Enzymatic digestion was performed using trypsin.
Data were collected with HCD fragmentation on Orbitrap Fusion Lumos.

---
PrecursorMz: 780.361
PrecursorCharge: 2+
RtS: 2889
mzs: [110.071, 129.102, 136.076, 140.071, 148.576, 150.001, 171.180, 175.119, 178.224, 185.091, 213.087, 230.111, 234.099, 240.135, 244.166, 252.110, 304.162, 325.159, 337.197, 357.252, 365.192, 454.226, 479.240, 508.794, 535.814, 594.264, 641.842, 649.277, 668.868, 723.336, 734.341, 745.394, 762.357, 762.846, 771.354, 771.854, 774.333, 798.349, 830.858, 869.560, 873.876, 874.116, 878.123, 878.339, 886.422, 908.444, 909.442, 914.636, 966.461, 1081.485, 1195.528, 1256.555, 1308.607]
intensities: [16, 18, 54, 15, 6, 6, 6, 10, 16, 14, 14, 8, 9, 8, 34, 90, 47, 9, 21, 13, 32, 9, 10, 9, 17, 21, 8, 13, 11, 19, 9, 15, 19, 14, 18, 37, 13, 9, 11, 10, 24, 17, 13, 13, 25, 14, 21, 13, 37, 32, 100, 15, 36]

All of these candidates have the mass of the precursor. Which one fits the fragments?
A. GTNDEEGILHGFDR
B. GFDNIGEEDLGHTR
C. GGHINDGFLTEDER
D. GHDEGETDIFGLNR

Candidate C: GGHINDGFLTEDER.

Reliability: secure, 99%
Identified fragments: 110.071 imm H, 175.119 y1, 234.099 b3-H2O, 252.110 b3, 304.162 y2, 337.197 a4, 365.192 b4, 479.240 b5, 594.264 b6, 649.277 y5, 723.336 y12^2, 762.357 y6, 771.354 parent-H2O^2, 771.854 parent-NH3^2, 798.349 b8, 909.442 y7, 966.461 y8, 1081.485 y9, 1195.528 y10, 1256.555 b12, 1308.607 y11